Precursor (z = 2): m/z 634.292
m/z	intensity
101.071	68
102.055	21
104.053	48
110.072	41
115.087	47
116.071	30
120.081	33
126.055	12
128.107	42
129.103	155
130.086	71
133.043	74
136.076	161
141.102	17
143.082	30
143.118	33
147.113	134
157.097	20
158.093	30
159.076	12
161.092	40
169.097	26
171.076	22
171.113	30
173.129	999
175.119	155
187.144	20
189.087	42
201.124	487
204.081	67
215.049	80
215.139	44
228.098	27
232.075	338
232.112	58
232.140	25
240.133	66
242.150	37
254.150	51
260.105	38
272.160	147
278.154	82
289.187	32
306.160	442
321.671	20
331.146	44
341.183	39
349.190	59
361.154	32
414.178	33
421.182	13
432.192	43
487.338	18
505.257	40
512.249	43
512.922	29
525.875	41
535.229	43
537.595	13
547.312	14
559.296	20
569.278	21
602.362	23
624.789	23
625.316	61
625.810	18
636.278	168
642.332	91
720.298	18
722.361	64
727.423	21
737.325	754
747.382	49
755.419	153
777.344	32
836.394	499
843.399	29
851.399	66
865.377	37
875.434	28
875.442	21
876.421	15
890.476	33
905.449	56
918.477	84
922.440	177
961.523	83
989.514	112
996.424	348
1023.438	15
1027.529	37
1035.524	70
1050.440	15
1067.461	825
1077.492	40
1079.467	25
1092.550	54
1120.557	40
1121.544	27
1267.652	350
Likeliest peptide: TVAC[+57.0215]VTTNDMR
Est. probability: 0.99
PTMs: carbamidomethylation on C4 | Chemical formula: C49H86N16O19S2 | Calculated mass: 1266.5697 Da | Bond coverage: 9 of 10 | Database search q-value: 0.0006 | Source protein: Vesicle-associated membrane protein, putative (Tb05.6E7.260, Q57UB0) | Protein positions: 66-76 | Order not fixed by the main ion series: T1-V2
Peaks accounted for:
| m/z | ion |
|---|---|
| 175.119 | y1+ |
| 306.160 | y2+ |
| 421.182 | y3+ |
| 535.229 | y4+ |
| 636.278 | y5+ |
| 737.325 | y6+ |
| 836.394 | y7+ |
| 996.424 | y8+ |
| 1067.461 | y9+ |
| 201.124 | b2+ |
| 272.160 | b3+ |
| 432.192 | b4+ |
| 158.093 | y1-NH3+ |
| 720.298 | y6-NH3+ |
| 1050.440 | y9-NH3+ |
| 254.150 | b3-H2O+ |
| 414.178 | b4-H2O+ |
| 173.129 | a2+ |
| 143.118 | int VA-CO |
| 171.113 | int VA |
| 204.081 | int AC[+57.0215]-CO |
| 232.075 | int AC[+57.0215] |
| 232.112 | int C[+57.0215]V-CO |
| 260.105 | int C[+57.0215]V |
| 331.146 | int VAC[+57.0215] |
| 361.154 | int C[+57.0215]VT |
| 104.053 | immonium M |
| 133.043 | immonium C(cam) |

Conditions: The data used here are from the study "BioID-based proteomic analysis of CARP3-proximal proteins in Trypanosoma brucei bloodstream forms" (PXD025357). Taxonomy: Trypanosoma brucei. Conditions of this sample: material: cells; time: bloodstream form. enzyme=trypsin. The experiment used Q Exactive as its mass spectrometer. Note that fragments of known charge are reported as if singly charged.